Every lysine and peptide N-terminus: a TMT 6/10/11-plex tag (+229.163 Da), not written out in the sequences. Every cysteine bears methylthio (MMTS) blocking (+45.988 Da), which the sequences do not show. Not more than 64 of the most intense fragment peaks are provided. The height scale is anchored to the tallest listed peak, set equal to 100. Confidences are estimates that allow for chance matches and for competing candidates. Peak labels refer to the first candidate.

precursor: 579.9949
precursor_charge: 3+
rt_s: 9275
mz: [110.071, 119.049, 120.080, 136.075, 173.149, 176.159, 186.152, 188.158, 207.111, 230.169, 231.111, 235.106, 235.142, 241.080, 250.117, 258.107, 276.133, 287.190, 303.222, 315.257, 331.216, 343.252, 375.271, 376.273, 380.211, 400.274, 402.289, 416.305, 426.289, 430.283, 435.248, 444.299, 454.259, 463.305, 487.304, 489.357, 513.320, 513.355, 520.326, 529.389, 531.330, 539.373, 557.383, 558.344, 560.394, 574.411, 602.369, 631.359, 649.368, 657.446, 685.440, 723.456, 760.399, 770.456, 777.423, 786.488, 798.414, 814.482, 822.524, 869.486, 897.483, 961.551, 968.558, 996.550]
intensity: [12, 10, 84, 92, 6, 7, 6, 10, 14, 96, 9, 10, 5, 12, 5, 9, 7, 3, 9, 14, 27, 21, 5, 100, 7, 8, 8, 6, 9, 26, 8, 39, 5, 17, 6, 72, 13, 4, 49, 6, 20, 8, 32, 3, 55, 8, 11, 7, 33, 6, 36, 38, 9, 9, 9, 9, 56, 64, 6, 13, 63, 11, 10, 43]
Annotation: 376.27 y1 +K | 463.31 y2 +S | 520.33 y3 +G | 649.37 y4 +E | 777.42 y5 +Q | 343.25 b1 +L | 444.30 b2 +T | 557.38 b3 +L | 685.44 b4 +Q | 814.48 b5 +E | 961.55 b6 +F | 631.36 y4-H2O | 760.40 y5-NH3 | 380.21 y5-H2O++ | 426.29 b2-H2O | 539.37 b3-H2O | 315.26 a1 | 416.31 a2 | 529.39 a3 | 657.45 a4 | 786.49 a5 | 869.49 precursor++ | 120.08 immonium F | 230.17 cleaved tag
Call: LTLQEFQEGSK [0.99]
Modifications: only the fixed ones
Molecular formula: C72[13C]8H130N16[15N]2O24
Precursor error: -4.9 ppm
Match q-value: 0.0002
Stretches of unproven order: none

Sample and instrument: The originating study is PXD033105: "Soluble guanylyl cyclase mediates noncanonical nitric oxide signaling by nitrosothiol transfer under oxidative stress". The study's record names Mus musculus and Rattus norvegicus. Proteins were proteolysed with trypsin. Mass spectrometer used: Q Exactive HF.